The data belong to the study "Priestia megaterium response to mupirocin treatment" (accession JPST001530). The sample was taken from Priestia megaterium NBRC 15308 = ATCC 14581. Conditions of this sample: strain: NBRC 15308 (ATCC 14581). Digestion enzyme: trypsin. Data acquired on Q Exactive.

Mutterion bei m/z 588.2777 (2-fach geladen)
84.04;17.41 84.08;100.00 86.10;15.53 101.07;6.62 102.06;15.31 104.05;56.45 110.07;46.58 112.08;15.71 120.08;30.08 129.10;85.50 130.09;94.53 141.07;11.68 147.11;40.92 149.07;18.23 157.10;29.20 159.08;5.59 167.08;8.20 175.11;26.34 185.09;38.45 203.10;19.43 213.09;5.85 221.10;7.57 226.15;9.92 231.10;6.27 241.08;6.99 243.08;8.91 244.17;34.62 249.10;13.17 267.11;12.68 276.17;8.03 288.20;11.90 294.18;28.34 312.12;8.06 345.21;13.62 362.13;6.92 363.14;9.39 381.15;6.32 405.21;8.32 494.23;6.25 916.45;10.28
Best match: MQHENIEFK (prob. 0.90)
Modified residues: none
Molecular formula: C51H78N14O16S
Calculated monoisotopic mass: 1174.5441 Da
Mass error: -2.8 ppm
Share of listed intensity explained: 66%
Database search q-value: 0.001
Measured neutral mass: 1174.541 Da
Order taken from the database: M1-Q2, H3-E7
Matched peaks: 84.04 is imm. E-H2O, 84.08 is imm. K-NH3, 86.10 is imm. L/I, 101.07 is imm. Q, 102.06 is imm. E, 104.05 is imm. M, 110.07 is imm. H, 120.08 is imm. F, 129.10 is y1-H2O, 130.09 is y1-NH3, 147.11 is y1, 243.08 is b2-NH3, 276.17 is y2-H2O, 294.18 is y2, 312.12 is b5-NH3²⁺, 381.15 is internal HEN, 405.21 is y3-H2O, 494.23 is internal HENI, 916.45 is y7